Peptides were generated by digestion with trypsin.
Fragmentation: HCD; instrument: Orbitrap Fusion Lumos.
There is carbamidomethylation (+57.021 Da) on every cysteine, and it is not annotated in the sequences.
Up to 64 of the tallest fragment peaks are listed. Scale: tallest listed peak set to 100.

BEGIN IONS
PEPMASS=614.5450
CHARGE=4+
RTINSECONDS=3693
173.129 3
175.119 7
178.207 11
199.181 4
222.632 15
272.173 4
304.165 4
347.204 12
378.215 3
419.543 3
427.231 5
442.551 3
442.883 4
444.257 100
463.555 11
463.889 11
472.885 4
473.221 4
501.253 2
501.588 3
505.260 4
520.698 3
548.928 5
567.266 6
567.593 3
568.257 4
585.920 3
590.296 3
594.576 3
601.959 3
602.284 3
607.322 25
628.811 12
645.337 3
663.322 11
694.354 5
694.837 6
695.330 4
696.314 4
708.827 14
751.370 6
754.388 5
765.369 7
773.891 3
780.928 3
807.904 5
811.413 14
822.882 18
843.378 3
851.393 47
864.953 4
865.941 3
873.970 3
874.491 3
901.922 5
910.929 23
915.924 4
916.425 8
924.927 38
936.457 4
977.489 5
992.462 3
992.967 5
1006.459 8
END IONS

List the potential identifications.
HRTGDEIRYQCIN(deam)GFYPATR - secure, 99%

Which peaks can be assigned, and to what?
mz,ion
175.119,y1+
347.204,y3+
444.257,y4+
222.632,y4++
607.322,y5+
304.165,y5++
754.388,y6+
811.413,y7+
567.266,b5+
696.314,b6+
628.811,b10++
419.543,b10+++
708.827,b11++
472.885,b11+++
765.369,b12++
822.882,b13++
548.928,b13+++
851.393,b14++
924.927,b15++
1006.459,b16++
427.231,y4-NH3+
590.296,y5-NH3+
915.924,b15-H2O++
473.221,b11+++ isotope
916.425,b15-H2O++ isotope

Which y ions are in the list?
y1, y3, y4, y5, y6 and y7.

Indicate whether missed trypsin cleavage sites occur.
2, C-terminal to R2 and R8.